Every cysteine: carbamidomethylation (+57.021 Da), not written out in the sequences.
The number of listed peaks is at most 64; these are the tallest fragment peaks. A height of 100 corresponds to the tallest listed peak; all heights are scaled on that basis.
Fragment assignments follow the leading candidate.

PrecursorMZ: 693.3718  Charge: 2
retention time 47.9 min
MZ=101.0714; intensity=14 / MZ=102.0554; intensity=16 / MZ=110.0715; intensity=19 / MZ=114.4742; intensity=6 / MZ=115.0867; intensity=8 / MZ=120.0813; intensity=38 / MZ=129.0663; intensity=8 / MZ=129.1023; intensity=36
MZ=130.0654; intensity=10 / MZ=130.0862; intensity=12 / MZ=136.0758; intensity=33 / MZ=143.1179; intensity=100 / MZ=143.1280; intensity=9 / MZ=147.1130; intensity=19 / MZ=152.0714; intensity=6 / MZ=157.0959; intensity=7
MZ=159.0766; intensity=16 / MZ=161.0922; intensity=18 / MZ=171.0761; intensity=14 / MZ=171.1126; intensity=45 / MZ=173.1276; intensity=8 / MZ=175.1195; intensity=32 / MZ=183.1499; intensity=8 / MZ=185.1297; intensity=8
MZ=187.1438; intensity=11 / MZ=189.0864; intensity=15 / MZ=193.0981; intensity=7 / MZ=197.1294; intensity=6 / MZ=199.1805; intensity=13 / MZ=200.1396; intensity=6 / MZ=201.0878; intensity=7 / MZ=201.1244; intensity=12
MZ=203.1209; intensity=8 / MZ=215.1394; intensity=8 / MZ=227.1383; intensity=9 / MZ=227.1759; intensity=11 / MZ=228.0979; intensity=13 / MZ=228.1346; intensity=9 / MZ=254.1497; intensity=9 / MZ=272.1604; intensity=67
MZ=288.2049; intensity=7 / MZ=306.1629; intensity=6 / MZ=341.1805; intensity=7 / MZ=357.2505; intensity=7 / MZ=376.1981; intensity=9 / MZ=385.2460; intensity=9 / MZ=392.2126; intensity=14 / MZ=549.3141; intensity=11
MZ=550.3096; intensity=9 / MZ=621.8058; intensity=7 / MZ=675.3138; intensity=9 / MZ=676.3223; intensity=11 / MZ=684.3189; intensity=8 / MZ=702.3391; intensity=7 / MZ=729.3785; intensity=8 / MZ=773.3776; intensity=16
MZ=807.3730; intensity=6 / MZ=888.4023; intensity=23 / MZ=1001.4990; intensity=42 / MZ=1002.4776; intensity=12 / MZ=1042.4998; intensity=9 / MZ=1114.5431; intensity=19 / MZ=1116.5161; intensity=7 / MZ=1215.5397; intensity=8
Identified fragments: y1 at 147.1130, y4 at 392.2126, y6 at 702.3391, y7 at 773.3776, y8 at 888.4023, y9 at 1001.4990, b2 at 159.0766, b3 at 272.1604, b4 at 385.2460, y1-H2O at 129.1023, y1-NH3 at 130.0862, b3-H2O at 254.1497, a4 at 357.2505, imm. F at 120.0813, imm. Y at 136.0758
Hits: {"TGLIIDAYFSGTK": "99%"}
Formula: C64H100N14O20
Calculated mass: 1384.7238 Da
Error: +3.8 ppm
Species: Anaerostipes caccae
Order taken from the database: T1-G2, Y8-F9, S10-T12

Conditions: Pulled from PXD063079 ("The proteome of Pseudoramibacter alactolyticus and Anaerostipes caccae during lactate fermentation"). Species in the dataset: Anaerostipes caccae and Pseudoramibacter alactolyticus. Recorded for this sample: material: cells; time: mid-exponential phase. Proteins were digested with trypsin. Precursors were fragmented using HCD; instrument: Q Exactive.